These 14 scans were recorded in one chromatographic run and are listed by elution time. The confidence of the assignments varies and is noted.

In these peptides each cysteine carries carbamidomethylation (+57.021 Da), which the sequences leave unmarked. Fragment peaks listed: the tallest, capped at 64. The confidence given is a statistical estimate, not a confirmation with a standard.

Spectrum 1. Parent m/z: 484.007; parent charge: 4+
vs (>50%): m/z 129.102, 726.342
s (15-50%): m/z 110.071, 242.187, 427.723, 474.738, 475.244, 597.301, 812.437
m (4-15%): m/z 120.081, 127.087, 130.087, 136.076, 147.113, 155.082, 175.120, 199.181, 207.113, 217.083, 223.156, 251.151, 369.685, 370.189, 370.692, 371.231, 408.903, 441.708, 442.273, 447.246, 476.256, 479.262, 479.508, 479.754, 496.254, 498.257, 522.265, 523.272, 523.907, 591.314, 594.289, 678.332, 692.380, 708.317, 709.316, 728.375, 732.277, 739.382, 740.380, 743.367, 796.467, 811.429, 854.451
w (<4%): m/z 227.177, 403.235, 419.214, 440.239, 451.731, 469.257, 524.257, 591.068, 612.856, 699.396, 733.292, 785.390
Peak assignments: y1 +K 147.113 | y11^2 612.856 | y11^3 408.903 | y12^3 +D 447.246 | y14^2 +DN(+0.98) 785.390 | b2 +HL 251.151 | b4 +LD 479.262 | b5 +N(+0.98) 594.289 | b6 +D 709.316 | y1-H2O 129.102 | y1-NH3 130.087 | a2 223.156 | parent-H2O^4 479.508 | parent-NH3^4 479.754 | immonium H 110.071
Best hit: HLLDN(+0.98)DGKDKPEKPPTK [good]
Chemical formula: C84H137N23O29; Source protein: Calpastatin (Cast, P51125); Neutral mass: 1931.999 Da; Stretches of unproven order: H1-L2, G7-T16

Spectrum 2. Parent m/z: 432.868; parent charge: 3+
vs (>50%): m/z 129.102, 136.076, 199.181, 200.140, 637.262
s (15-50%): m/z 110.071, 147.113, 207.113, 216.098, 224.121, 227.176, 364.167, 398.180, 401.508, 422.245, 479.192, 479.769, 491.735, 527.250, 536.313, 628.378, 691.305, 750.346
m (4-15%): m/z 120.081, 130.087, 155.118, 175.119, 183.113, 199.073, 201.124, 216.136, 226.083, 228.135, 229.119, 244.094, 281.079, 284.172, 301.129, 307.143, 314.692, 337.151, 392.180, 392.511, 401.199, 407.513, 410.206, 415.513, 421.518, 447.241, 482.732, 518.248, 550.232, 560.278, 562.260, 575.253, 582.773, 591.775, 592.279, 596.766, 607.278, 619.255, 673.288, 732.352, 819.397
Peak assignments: y1 +K 147.113 | y2 +H 284.172 | y3 +Y 447.241 | y3^2 224.121 | y4 +D 562.260 | y5 +E 691.305 | y6 +K 819.397 | y6^2 410.206 | y7^2 +Y 491.735 | y8^2 +A 527.250 | y9^2 +E 591.775 | b2 +NE 244.094 | y1-H2O 129.102 | y1-NH3 130.087 | y5-H2O 673.288 | y5-H2O^2 337.151 | y6-H2O^2 401.199 | y7-H2O^2 482.732 | y8-H2O^2 518.248 | y9-H2O^2 582.773 | b2-H2O 226.083 | a2 216.098 | immonium H 110.071 | immonium Y 136.076 | y9^2 isotope 592.279
Best hit: NEAYKEDYHK [firm]
Chemical formula: C57H81N15O20; Neutral mass: 1295.582 Da; Termini: one end was not made by the enzyme; Stretches of unproven order: none

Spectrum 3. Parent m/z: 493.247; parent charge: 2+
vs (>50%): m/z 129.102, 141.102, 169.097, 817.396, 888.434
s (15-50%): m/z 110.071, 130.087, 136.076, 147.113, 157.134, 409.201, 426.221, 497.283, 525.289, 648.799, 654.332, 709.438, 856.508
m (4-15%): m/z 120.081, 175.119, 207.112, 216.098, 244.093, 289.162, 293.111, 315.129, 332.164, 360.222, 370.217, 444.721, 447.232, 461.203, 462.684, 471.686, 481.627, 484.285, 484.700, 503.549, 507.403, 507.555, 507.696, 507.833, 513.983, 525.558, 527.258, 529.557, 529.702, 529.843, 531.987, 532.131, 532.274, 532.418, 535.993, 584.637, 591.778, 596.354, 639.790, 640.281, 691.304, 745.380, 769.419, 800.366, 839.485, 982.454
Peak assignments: y1 +R 175.119 | y2 +N 289.162 | y3 +H 426.221 | y4 +V 525.289 | y5 +E 654.332 | y6 +Y 817.396 | y6^2 409.201 | y7 +A 888.434 | y7^2 444.721 | b2 +PA 169.097 | b3 +Y 332.164 | b4 +E 461.203 | y6-NH3 800.366 | a2 141.102 | internal YE 293.111 | immonium H 110.071 | immonium Y 136.076
Best hit: PAYEVHNR [firm]
Chemical formula: C43H64N14O13; Source protein: Tight junction protein 1 (Tjp1, P39447); Neutral mass: 984.479 Da; Termini: one end was not made by the enzyme; Stretches of unproven order: none

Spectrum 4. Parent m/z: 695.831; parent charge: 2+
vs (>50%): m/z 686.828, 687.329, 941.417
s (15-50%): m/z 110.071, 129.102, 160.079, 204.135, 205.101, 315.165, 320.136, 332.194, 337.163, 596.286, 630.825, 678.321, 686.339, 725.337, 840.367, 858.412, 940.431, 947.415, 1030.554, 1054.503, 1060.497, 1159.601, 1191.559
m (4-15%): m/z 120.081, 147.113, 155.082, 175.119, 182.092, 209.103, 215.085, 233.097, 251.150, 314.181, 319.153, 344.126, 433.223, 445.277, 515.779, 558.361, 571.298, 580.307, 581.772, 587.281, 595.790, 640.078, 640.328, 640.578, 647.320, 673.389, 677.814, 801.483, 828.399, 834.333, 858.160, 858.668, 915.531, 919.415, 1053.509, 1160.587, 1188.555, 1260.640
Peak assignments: y1 +R 175.119 | y5 725.337 | y6 +N(+0.98) 840.367 | y7 +T 941.417 | y8 +L 1054.503 | y9 +H 1191.559 | y9^2 596.286 | b3 +QAH 337.163 | y9-H2O^2 587.281 | b2-H2O 182.092 | b3-H2O 319.153 | b3-NH3 320.136 | b4-NH3 433.223 | parent-H2O^2 686.828 | internal AH 209.103 | internal HL 251.150 | immonium H 110.071
Best hit: QAHLTN(+0.98)QYMQR [good]
Chemical formula: C58H91N19O19S; Source protein: Polyadenylate-binding protein 1 (Pabpc1, P29341); Neutral mass: 1389.647 Da; Stretches of unproven order: Q1-A2, Q7-Q10

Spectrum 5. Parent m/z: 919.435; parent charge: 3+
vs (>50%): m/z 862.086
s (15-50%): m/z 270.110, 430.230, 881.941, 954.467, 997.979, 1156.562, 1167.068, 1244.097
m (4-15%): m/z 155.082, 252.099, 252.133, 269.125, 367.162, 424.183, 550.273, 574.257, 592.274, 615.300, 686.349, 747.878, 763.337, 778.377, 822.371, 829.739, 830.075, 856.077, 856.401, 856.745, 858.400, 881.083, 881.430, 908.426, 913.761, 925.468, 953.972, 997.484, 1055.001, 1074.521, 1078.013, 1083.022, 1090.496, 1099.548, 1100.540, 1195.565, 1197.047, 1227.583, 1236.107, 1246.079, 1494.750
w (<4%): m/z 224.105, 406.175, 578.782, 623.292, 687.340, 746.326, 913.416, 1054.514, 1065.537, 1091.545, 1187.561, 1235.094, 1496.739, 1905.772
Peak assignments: y4 430.230 | y6 +GQ 615.300 | y7 +A 686.349 | y9 +GD 858.400 | y11 +P(+15.99)K 1099.548 | y11^2 550.273 | y12 +G 1156.562 | y12^2 578.782 | y13 +A 1227.583 | y16 +PGI 1494.750 | y16^2 747.878 | y19^2 +PGN 881.941 | y20^2 +S 925.468 | y21^2 +G 953.972 | y22^2 +S 997.484 | y23^2 +N 1054.514 | y24^2 +G 1083.022 | y26^2 +PA 1167.068 | y27^2 +G 1195.565 | y28^2 +P 1244.097 | y28^3 829.739 | y29^3 +P 862.086 | b3 +DGP 270.110 | b4 +P 367.162 | b5 +G 424.183 | b7 +PA 592.274 | b9 +GN 763.337 | y24-NH3^2 1074.521 | y28-H2O^2 1235.094 | b3-H2O 252.099 | b5-H2O 406.175 | b7-H2O 574.257 | parent-H2O^3 913.416 | parent-NH3^3 913.761 | internal GP 155.082 | internal GPP 252.133 | internal PGN 269.125 | y28^3 isotope 830.075 | y21^2 isotope 954.467 | y22^2 isotope 997.979
Best hit: DGPPGPAGNSGSPGNPGIAGP(+15.99)KGDAGQPGEK [fair]
Neutral mass: 2755.283 Da

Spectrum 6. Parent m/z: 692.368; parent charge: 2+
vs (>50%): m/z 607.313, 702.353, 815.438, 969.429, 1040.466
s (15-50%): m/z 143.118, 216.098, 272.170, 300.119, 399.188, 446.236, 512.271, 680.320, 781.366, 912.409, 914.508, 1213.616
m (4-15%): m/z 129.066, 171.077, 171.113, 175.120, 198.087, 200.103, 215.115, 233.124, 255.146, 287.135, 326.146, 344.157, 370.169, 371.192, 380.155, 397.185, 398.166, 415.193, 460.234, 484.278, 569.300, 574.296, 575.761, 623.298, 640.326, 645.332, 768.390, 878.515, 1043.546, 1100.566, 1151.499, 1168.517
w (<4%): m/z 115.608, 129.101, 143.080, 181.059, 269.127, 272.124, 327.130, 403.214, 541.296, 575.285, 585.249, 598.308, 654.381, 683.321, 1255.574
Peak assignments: y1 +R 175.120 | y4 +P(+15.99)GT 446.236 | y5 +Q 574.296 | y6 +A 645.332 | y7 +G 702.353 | y8 +L 815.438 | y9 +V 914.508 | y10 +E 1043.546 | y11 +G 1100.566 | y12 +P(+15.99) 1213.616 | y12^2 607.313 | b2 +GI 171.113 | b6 569.300 | y12-H2O^2 598.308 | a2 143.118 | a6 541.296 | internal P(+15.99)GT 272.124 | internal P(+15.99)GE 300.119 | internal P(+15.99)GEV 399.188 | internal P(+15.99)GEVL 512.271
Best hit: GIP(+15.99)GEVLGAQP(+15.99)GTR [fair]
Neutral mass: 1382.721 Da

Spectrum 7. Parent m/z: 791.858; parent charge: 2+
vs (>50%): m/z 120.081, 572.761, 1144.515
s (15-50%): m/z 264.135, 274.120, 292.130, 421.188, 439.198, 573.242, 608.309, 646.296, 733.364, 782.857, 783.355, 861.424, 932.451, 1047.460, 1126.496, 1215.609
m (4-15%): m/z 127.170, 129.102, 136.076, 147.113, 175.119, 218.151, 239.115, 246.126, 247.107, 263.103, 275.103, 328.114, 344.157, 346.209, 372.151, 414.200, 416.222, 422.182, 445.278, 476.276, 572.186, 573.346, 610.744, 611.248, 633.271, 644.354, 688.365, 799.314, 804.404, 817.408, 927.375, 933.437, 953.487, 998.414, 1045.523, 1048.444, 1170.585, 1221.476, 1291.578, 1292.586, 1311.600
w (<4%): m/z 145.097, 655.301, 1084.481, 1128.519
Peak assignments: y1 +K 147.113 | y2 +A 218.151 | y4 +GA 346.209 | y5 +V 445.278 | y7 +DQ 688.365 | y8 +E 817.408 | y10 +N(+0.98)D 1047.460 | y11 +P 1144.515 | y11^2 572.761 | y12 +F 1291.578 | y12^2 646.296 | b2 +QY 292.130 | b3 +F 439.198 | y1-H2O 129.102 | y11-H2O 1126.496 | b2-H2O 274.120 | b2-NH3 275.103 | b3-H2O 421.188 | b5-H2O 633.271 | a2 264.135 | parent-H2O^2 782.857 | internal PN(+0.98)D 328.114 | internal PN(+0.98)DED 572.186 | immonium F 120.081 | immonium Y 136.076 | parent-H2O^2 isotope 783.355 | y12 isotope 1292.586
Best hit: QYFPN(+0.98)DEDQVGAAK [firm]
Chemical formula: C69H99N17O26; Source protein: Prolyl 4-hydroxylase subunit alpha-1 (P4ha1, Q60715); Neutral mass: 1581.701 Da; Stretches of unproven order: Q1-Y2, N5-D6, D8-Q9, G11-A12

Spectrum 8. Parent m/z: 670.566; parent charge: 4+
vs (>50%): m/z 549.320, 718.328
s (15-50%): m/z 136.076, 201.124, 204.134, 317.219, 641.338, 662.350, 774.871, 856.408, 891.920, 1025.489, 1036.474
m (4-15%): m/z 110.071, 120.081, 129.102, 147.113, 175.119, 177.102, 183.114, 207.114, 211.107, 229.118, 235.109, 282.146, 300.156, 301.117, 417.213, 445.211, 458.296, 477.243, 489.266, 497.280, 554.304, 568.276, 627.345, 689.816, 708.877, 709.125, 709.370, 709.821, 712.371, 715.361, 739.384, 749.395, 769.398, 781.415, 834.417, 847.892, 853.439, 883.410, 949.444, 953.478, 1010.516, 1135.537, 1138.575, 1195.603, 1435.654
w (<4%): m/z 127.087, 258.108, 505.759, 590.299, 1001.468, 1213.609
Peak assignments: y1 +R 175.119 | y5 497.280 | y6 +G 554.304 | y7 +S 641.338 | y8 +A 712.371 | y9 +G 769.398 | y11 +PS 953.478 | y11^2 477.243 | y12 +G 1010.516 | y12^2 505.759 | y13 +Q 1138.575 | y20^2 883.410 | b6 590.299 | b11 1001.468 | y24-H2O^2 1036.474 | a2 177.102 | immonium F 120.081
Best hit: GFSGLQGPP(+15.99)GSPGSP(+15.99)GEQGPSGASGPAGPR [speculative]; else GFSGLQGPP(+15.99)GSP(+15.99)GSPGEQGPSGASGPAGPR [speculative]
The fragments leave the site open.
Neutral mass: 2678.235 Da

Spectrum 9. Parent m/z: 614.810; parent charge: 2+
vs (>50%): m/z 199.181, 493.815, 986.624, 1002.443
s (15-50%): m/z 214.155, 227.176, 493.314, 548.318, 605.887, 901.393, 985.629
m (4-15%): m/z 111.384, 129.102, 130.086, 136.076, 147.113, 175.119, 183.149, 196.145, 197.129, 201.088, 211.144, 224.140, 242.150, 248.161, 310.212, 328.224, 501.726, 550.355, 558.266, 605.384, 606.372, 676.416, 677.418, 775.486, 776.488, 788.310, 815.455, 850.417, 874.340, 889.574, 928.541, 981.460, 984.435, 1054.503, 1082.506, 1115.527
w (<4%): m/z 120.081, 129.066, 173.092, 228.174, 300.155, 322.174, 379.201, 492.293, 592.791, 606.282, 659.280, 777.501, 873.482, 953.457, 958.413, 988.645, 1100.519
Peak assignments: y1 +K 147.113 | y2 +T 248.161 | y3 +M 379.201 | y6 +EEE(+21.98) 788.310 | y7 +L 901.393 | y8 +T 1002.443 | y8^2 501.726 | y9 +I 1115.527 | y9^2 558.266 | b2 +LI 227.176 | b3 +T 328.224 | b7 850.417 | b8 +M 981.460 | b9 +T 1082.506 | y1-H2O 129.102 | y1-NH3 130.086 | y8-H2O 984.435 | b3-H2O 310.212 | a2 199.181 | a8 953.457
Best hit: LITLEEEMTK and a sodium ion in place of a proton (+21.982 Da), position not fixed by the fragments [good]
Source protein: Protein disulfide-isomerase (P4hb, P09103); Neutral mass: 1227.605 Da

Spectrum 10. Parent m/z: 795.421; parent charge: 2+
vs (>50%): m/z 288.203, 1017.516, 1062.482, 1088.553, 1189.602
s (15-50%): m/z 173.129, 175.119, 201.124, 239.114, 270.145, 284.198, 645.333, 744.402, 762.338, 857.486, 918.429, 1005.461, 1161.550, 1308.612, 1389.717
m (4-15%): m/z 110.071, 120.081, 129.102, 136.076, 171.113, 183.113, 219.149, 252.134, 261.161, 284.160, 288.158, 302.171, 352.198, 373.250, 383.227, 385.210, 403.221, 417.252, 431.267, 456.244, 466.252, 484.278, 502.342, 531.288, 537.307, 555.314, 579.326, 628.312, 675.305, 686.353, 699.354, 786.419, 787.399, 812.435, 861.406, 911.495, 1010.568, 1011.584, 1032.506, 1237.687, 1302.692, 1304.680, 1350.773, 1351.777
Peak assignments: y1 +R 175.119 | y2 +L 288.203 | y4 +QN(+0.98) 531.288 | y5 +N 645.333 | y6 +V 744.402 | y7 +L 857.486 | y8 +C 1017.516 | y9 +A 1088.553 | y10 +T 1189.602 | y11 +L 1302.692 | y12 +S 1389.717 | b2 +VT 201.124 | b3 +S 288.158 | y5-NH3 628.312 | y12-H2O^2 686.353 | b2-H2O 183.113 | b3-H2O 270.145 | b4-H2O 383.227 | b5-H2O 484.278 | b6-H2O 555.314 | a2 173.129 | parent-H2O^2 786.419 | internal TSL-H2O 284.160 | internal TSL 302.171 | internal TSLT 403.221
Best hit: VTSLTACLVNQN(+0.98)LR [firm]
Chemical formula: C66H116N20O23S; Source protein: Thy-1 membrane glycoprotein (Thy1, P01831); Neutral mass: 1588.827 Da; Stretches of unproven order: V1-T2, Q11-N12

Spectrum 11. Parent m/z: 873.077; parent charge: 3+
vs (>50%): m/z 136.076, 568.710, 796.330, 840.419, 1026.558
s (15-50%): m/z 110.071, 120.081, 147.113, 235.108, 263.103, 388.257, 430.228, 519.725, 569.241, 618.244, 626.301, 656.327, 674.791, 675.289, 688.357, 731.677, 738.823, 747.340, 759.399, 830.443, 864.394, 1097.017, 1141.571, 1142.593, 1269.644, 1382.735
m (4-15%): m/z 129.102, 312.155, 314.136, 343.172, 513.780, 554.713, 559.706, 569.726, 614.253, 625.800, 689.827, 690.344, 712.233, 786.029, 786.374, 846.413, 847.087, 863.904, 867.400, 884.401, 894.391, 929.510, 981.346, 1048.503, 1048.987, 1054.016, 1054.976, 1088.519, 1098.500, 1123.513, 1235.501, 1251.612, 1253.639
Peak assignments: y1 +K 147.113 | y4 +AGL 388.257 | y8 688.357 | y9 +A 759.399 | y10 +A 830.443 | y11 +V 929.510 | y12 +P 1026.558 | y12^2 513.780 | y13 +D 1141.571 | y14 +Q 1269.644 | y15 +L 1382.735 | b3 +RAD 343.172 | b6 +S(+79.97)SD 712.233 | b9^2 +WTH 568.710 | b10 +V 1235.501 | b10^2 618.244 | b11^2 +L 674.791 | b12^2 +Q 738.823 | b13^2 +D 796.330 | b15^2 +PV 894.391 | y1-H2O 129.102 | y14-H2O 1251.612 | b6-H3PO4 614.253 | b8-H2O 981.346 | b9-H3PO4^2 519.725 | b9-H2O^2 559.706 | b11-H3PO4^2 625.800 | b12-H3PO4^2 689.827 | b13-H3PO4^2 747.340 | parent-H3PO4^3 840.419 | parent-NH3^3 867.400 | internal DPV 312.155 | immonium H 110.071 | b11-H3PO4^2 isotope 626.301 | b11^2 isotope 675.289
Best hit: RADS(+79.97)SDWTHVLQDPVAAGAGDAGLK [tentative]; else RADSS(+79.97)DWTHVLQDPVAAGAGDAGLK [tentative]
The fragments leave the site open.
Source protein: Junctional sarcoplasmic reticulum protein 1 (Jsrp1, Q3MI48); Neutral mass: 2616.209 Da

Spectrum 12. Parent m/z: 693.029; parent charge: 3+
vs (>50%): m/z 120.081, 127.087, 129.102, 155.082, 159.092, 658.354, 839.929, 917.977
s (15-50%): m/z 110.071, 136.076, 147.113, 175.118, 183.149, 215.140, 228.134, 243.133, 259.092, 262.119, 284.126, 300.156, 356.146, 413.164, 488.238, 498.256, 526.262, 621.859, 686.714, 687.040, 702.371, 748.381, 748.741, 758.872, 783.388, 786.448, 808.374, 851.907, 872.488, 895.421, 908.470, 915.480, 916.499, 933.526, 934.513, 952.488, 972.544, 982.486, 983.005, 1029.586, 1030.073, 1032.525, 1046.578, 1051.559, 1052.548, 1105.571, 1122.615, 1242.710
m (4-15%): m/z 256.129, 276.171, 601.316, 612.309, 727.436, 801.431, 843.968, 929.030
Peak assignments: y1 +R 175.118 | y7 908.470 | y13^2 783.388 | y14^2 +L 839.929 | y16^2 +GV 917.977 | y17^2 +E 982.486 | b2 +LE 243.133 | b3 +G 300.156 | b10 1032.525 | a2 215.140 | immonium H 110.071 | immonium Y 136.076
Best hit: LEGVLAEVAQHYQDTLIR, carrying a sodium ion in place of a proton (+21.982 Da) at an undetermined site [tentative]
Neutral mass: 2076.065 Da

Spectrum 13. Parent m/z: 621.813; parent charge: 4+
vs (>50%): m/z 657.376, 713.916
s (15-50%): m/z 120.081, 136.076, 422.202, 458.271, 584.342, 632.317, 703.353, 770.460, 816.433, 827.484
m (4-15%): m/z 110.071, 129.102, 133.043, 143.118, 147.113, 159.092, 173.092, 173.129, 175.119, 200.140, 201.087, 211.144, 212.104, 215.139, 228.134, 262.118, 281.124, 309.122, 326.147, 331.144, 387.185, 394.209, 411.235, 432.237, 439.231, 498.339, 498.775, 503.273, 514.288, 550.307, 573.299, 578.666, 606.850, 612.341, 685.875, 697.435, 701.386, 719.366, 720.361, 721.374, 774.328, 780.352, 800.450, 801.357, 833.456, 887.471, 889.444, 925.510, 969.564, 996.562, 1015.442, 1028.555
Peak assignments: y1 +K 147.113 | y8 925.510 | y9 +A 996.562 | y9^2 498.775 | y11^2 +NL 612.341 | y12^2 +F 685.875 | b7 801.357 | y1-H2O 129.102 | immonium H 110.071 | immonium F 120.081 | immonium Y 136.076
Best hit: SN(+0.98)AHYNLQNAFNLAEQHLGLTK [speculative]; else SNAHYN(+0.98)LQNAFNLAEQHLGLTK [speculative]
The fragments leave the site open.
Neutral mass: 2483.223 Da

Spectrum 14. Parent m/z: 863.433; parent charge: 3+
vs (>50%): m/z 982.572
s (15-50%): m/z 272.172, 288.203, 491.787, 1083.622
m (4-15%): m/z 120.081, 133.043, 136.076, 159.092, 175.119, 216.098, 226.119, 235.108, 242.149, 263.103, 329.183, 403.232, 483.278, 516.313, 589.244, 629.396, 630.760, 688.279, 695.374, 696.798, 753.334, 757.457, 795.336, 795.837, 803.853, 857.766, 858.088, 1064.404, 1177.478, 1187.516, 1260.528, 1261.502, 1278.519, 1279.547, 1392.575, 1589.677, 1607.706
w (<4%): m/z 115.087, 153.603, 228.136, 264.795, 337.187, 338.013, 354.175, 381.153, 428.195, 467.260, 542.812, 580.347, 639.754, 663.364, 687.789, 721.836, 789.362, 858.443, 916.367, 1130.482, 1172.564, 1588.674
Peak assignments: y1 +R 175.119 | y2 +L 288.203 | y3 +D 403.232 | y4 +I 516.313 | y5 +L 629.396 | y6 +Q 757.457 | y8 +PQ 982.572 | y8^2 491.787 | y9 +T 1083.622 | b2 +N(+0.98)F 263.103 | b8 1064.404 | b9 +I 1177.478 | b9^2 589.244 | b10 +T 1278.519 | b11 +N 1392.575 | b11^2 696.798 | b12^2 +L 753.334 | b13^2 +T 803.853 | y8-NH3^2 483.278 | b10-H2O 1260.528 | b10-NH3 1261.502 | b10-H2O^2 630.760 | b11-H2O^2 687.789 | b11-NH3^2 688.279 | b13-H2O 1588.674 | b13-NH3 1589.677 | b13-NH3^2 795.336 | a2 235.108 | parent-NH3^3 857.766 | internal TN 216.098 | internal PQ 226.119 | internal NL 228.136 | internal QL 242.149 | internal ITN 329.183 | internal PQQ 354.175 | internal NEH 381.153 | internal PQQL 467.260 | internal PQQLI 580.347 | internal PQQLID 695.374 | immonium F 120.081 | immonium Y 136.076 | b13-NH3^2 isotope 795.837
Best hit: N(+0.98)FYNEHEEITNLTPQQLIDLR [fair]
Neutral mass: 2587.277 Da

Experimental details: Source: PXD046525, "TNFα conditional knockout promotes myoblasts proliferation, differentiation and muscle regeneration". Origin (species): Mus musculus. Sample details: material: primary myoblasts; genotype: floxed control (Tnf flox); time: 2 days differentiation; extract: nuclear protein fraction. Proteins were cut into peptides with trypsin. Run on Orbitrap Exploris 480, fragmented with HCD.